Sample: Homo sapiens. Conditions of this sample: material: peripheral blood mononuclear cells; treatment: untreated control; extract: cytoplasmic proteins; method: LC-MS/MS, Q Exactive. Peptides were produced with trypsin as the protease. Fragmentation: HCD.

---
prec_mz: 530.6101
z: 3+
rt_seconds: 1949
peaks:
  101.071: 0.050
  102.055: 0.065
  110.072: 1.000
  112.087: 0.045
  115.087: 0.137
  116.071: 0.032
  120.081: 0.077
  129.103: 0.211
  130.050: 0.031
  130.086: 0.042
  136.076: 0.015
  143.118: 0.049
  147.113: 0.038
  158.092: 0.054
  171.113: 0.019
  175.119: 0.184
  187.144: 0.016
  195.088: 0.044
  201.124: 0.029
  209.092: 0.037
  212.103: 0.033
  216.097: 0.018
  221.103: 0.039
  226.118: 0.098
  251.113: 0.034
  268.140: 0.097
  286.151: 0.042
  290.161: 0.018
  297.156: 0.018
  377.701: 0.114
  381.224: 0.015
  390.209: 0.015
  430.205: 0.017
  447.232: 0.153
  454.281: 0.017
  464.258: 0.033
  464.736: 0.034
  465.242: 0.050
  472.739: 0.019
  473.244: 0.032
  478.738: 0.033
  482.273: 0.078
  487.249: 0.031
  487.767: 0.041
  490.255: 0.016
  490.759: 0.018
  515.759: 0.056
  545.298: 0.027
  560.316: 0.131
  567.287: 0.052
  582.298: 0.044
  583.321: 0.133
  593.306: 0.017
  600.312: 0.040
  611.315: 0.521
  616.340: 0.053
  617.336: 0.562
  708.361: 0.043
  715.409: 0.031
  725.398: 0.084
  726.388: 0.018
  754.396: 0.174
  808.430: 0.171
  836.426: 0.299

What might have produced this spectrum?
(pyro)-QRLTEPQHGLGSQR
Estimated probability: 99%

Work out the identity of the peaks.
{"110.072": "imm H", "617.336": "y6", "611.315": "b5", "836.426": "b7", "175.119": "y1", "754.396": "y7", "808.430": "a7", "447.232": "y4", "583.321": "a5", "560.316": "y5", "377.701": "y7^2", "226.118": "int(PQ)", "268.140": "b2", "482.273": "b4", "102.055": "imm E", "515.759": "b9^2", "158.092": "y1-NH3", "101.071": "imm Q", "465.242": "b4-NH3", "143.118": "int(GL-CO)", "112.087": "imm R-NH3", "195.088": "int(HG)", "708.361": "b6", "286.151": "y2-NH3", "600.312": "y6-NH3", "251.113": "b2-NH3", "464.258": "b4-H2O", "478.738": "b8-NH3^2", "487.249": "b8^2", "171.113": "int(GL)", "216.097": "int(SQ)", "490.759": "y9^2 iso1", "297.156": "b5-H2O^2", "430.205": "y4-NH3", "593.306": "b5-H2O", "454.281": "a4", "490.255": "y9^2", "390.209": "y3", "381.224": "b3"}

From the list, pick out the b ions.
b2, b3, b4, b5, b6, b7, b8 and b9.